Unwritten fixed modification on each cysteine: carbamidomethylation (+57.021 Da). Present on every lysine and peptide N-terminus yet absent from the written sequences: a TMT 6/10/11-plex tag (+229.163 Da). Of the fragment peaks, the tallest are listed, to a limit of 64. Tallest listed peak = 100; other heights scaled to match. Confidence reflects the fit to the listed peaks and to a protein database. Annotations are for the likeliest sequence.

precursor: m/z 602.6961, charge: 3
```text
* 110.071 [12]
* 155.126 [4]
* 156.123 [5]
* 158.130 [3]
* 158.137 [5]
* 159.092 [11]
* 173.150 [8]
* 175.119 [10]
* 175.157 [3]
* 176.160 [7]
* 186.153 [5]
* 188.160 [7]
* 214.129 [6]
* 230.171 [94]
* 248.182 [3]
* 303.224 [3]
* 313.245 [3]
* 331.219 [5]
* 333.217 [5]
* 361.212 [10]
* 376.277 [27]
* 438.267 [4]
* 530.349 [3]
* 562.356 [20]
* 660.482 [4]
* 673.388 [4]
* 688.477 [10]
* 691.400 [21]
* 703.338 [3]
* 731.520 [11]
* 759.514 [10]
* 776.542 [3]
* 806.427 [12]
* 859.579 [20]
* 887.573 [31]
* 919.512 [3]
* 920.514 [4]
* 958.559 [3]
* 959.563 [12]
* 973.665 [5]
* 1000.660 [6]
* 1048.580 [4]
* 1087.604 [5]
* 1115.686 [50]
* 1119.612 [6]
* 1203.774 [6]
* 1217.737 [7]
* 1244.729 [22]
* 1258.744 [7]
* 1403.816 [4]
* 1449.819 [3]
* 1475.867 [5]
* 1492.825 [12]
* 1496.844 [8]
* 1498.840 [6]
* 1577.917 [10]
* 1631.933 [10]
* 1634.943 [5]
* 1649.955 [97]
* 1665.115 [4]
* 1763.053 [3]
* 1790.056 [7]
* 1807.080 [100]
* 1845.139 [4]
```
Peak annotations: y1 +K at 376.277, y2 +W at 562.356, y3 +E at 691.400, y4 +D at 806.427, y5 +L at 919.512, y8 +KAQ at 1475.867, b1 +T at 331.219, b2 +K at 688.477, b3 +A at 759.514, b4 +Q at 887.573, b5 +L at 1000.660, b6 +D at 1115.686, b7 +E at 1244.729, y3-H2O at 673.388, a1 at 303.224, a2 at 660.482, a3 at 731.520, a4 at 859.579, imm(W) at 159.092, tag ion at 230.171
Suggested sequence: TKAQLDEWK, probability 99%
Modifications: only the fixed ones
Elemental formula: C74[13C]12H139N16[15N]3O22
Theoretical neutral mass: 1805.0656 Da
Mass error: +0.5 ppm
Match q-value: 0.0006
Species: Homo sapiens
Neutral mass: 1805.066 Da
Residues whose order the peaks leave open: none

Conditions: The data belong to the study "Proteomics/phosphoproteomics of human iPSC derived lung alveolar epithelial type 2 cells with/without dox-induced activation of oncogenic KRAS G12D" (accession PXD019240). The origin of the sample is Homo sapiens. Sample details: strain: iPSC line with NKX2-1 GFP and SFTPC tdTomato reporters; material: iPSC-derived alveolar epithelial type 2 cells; genotype: doxycycline-inducible KRAS G12D in AAVS1; extract: whole proteome; tmt mix: doxycycline vs vehicle. The protein sample was treated with trypsin for digestion. Which instrument? Q Exactive HF-X. Fragment m/z values are singly charged equivalents where a charge could be assigned, and as recorded otherwise.